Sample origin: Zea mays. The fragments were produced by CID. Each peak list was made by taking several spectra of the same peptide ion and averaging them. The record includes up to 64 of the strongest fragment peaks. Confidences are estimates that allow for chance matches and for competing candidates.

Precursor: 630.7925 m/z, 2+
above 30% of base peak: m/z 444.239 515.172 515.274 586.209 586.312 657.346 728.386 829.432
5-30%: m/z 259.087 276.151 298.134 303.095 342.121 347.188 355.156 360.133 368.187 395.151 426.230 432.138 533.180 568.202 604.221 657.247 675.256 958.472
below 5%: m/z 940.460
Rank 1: [Acetyl]-MEETAAAAPAEK
Reliability: 0.99
Modifications: acetylation on the N-terminus
Elemental formula: C52H85N13O21S
Explained intensity: 96%
Order not fixed by the main ion series: M1-E2, E11-K12
Fragment matches: {"int. EE": 259.09, "y2": 276.15, "int. PAE": 298.13, "b2": 303.10, "int. EET-H2O": 342.12, "y3": 347.19, "int. EET": 360.13, "y4-H2O": 426.23, "b3": 432.14, "y4": 444.24, "b4-H2O": 515.17, "y5": 515.27, "b4": 533.18, "b5-H2O": 586.21, "y6": 586.31, "b5": 604.22, "b6-H2O": 657.25, "y7": 657.35, "b6": 675.26, "y8": 728.39, "y9": 829.43, "y10-H2O": 940.46, "y10": 958.47}